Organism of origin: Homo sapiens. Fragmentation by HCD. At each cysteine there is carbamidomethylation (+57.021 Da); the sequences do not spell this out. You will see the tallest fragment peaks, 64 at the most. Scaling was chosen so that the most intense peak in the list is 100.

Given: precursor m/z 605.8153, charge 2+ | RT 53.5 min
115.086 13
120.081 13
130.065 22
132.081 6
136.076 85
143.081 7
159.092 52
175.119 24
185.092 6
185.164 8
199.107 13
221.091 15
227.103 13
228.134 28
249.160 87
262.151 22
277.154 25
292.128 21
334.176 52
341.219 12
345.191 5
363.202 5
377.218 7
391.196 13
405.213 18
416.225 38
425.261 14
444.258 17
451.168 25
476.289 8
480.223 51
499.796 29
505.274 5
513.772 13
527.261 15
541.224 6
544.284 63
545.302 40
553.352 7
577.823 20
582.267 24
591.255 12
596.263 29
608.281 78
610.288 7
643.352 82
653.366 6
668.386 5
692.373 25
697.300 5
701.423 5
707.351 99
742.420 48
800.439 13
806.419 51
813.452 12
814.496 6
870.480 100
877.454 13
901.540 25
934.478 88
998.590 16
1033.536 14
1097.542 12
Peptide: LYGAVVQAM(ox)SR (prob. 99%)
Modifications: oxidation on M9; Molecular formula: C52H87N15O16S; Precursor mass error: -1.3 ppm; Cleavages seen: 9 of 10; Protein match: Neuroglobin (NGB, Q9NPG2); Protein positions: 136-146; Taxon: Homo sapiens; Observed mass: 1209.616 Da
What each peak is:
115.086 13 unassigned
120.081 13 unassigned
130.065 22 unassigned
132.081 6 unassigned
136.076 85 imm Y
143.081 7 unassigned
159.092 52 unassigned
175.119 24 y1
185.092 6 unassigned
185.164 8 unassigned
199.107 13 unassigned
221.091 15 int. YG
227.103 13 unassigned
228.134 28 int. VQ
249.160 87 a2
262.151 22 y2
277.154 25 b2
292.128 21 int. YGA
334.176 52 b3
341.219 12 unassigned
345.191 5 y3-CH4SO
363.202 5 unassigned
377.218 7 a4
391.196 13 int. YGAV
405.213 18 b4
416.225 38 y4-CH4SO
425.261 14 unassigned
444.258 17 unassigned
451.168 25 unassigned
476.289 8 unassigned
480.223 51 y4
499.796 29 unassigned
505.274 5 unassigned
513.772 13 unassigned
527.261 15 unassigned
541.224 6 unassigned
544.284 63 y5-CH4SO
545.302 40 unassigned
553.352 7 unassigned
577.823 20 unassigned
582.267 24 unassigned
591.255 12 y5-NH3
596.263 29 unassigned
608.281 78 y5
610.288 7 unassigned
643.352 82 y6-CH4SO
653.366 6 unassigned
668.386 5 unassigned
692.373 25 unassigned
697.300 5 unassigned
701.423 5 unassigned
707.351 99 y6
742.420 48 y7-CH4SO
800.439 13 unassigned
806.419 51 y7
813.452 12 y8-CH4SO
814.496 6 unassigned
870.480 100 y9-CH4SO
877.454 13 y8
901.540 25 unassigned
934.478 88 y9
998.590 16 unassigned
1033.536 14 y10-CH4SO
1097.542 12 y10